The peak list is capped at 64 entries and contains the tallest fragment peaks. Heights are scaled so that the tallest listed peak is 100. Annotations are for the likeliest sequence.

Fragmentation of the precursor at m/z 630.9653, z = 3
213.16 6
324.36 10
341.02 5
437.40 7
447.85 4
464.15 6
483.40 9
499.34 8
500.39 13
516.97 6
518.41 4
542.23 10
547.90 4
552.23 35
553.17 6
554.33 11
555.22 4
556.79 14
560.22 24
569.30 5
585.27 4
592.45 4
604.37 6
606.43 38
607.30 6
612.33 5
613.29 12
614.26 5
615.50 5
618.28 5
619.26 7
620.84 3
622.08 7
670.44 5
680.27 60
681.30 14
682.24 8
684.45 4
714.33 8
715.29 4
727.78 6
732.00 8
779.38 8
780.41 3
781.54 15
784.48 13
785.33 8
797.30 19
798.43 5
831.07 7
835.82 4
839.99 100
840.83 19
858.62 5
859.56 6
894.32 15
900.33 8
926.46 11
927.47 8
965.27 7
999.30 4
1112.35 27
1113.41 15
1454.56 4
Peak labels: y(4) = 552.23, y(5) +Q = 680.27, y(6) +V = 779.38, y(7) +D = 894.32, y(7)++ = 447.85, y(8) +A = 965.27, y(8)++ = 483.40, y(10)++ +LE = 604.37, y(14)++ = 839.99, b(2) +IV = 213.16, b(5) +PMQ = 569.30, b(6) +D = 684.45, b(7) +L = 797.30, b(8) +E = 926.46, b(9)++ +A = 499.34, b(10)++ +D = 556.79, b(11)++ +V = 606.43, b(12)++ +Q = 670.44, b(13) +D = 1454.56, b(13)++ = 727.78, b(14)++ +L = 784.48, y(4) isotope = 553.17, y(5) isotope = 681.30, b(7) isotope = 798.43, b(8) isotope = 927.47
Proposed sequence: IVPMQDLEADVQDLC(mmts)R
Match confidence: 99%
Not ruled out: nothing close
Molecular formula: C78H131N21O27S3; Calculated mass: 1889.8685 Da; Precursor error: +2.9 ppm; Backbone bonds with an ion: 11 of 15; Source protein: Cytidine deaminase (BEMITA_LOCUS1403, A0A9P0A140); Neutral mass: 1889.874 Da; Stretches of unproven order: I1-V2, P3-Q5, C15-R16

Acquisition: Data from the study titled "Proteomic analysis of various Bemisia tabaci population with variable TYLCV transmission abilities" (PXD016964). The sample material stems from Bemisia tabaci. The sample: material: whole adult insects; medium: cotton seedlings. The proteins had been digested by trypsin. Measured on LTQ Orbitrap Velos. Low-resolution MS/MS; allow 0.5 m/z on fragment masses.